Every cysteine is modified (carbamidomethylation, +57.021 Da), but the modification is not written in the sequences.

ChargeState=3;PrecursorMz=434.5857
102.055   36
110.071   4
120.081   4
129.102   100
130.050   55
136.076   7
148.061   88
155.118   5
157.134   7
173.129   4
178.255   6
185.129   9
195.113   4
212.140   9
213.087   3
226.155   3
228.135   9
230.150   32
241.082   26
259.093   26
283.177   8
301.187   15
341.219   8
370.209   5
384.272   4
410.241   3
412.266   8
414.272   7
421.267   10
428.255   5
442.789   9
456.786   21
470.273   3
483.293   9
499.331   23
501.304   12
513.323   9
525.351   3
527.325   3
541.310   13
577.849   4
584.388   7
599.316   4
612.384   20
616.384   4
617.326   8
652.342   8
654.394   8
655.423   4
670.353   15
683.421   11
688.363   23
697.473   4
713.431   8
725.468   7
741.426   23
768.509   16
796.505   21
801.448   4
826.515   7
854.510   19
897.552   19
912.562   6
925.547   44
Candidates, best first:
* TKALSLARALEE [0.99]
Monoisotopic mass: 1300.7351 Da
Precursor mass error: +0.2 ppm
Explained intensity: 47%
Bonds covered: 10 of 11
Measured neutral mass: 1300.735 Da
Annotation: 148.061 y1 | 617.326 y5 | 688.363 y6 | 801.448 y7 | 230.150 b2 | 301.187 b3 | 414.272 b4 | 501.304 b5 | 421.267 b8(2+) | 912.562 b9 | 456.786 b9(2+) | 513.323 b10(2+) | 577.849 b11(2+) | 130.050 y1-H2O | 259.093 y2-H2O | 599.316 y5-H2O | 670.353 y6-H2O | 212.140 b2-H2O | 283.177 b3-H2O | 483.293 b5-H2O | 412.266 b8-H2O(2+) | 157.134 internal AL-CO | 185.129 internal AL | 470.273 internal RALE | 102.055 imm E

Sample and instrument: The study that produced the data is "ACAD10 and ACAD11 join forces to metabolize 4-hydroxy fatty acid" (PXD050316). Sampled organism(s): Homo sapiens. Sample details: material: cell lysate affinity pull-down; extract: anti-HA pull-down. Proteolysis was carried out with Glu-C. The instrument in this experiment was Orbitrap Fusion Lumos; ions were fragmented by HCD.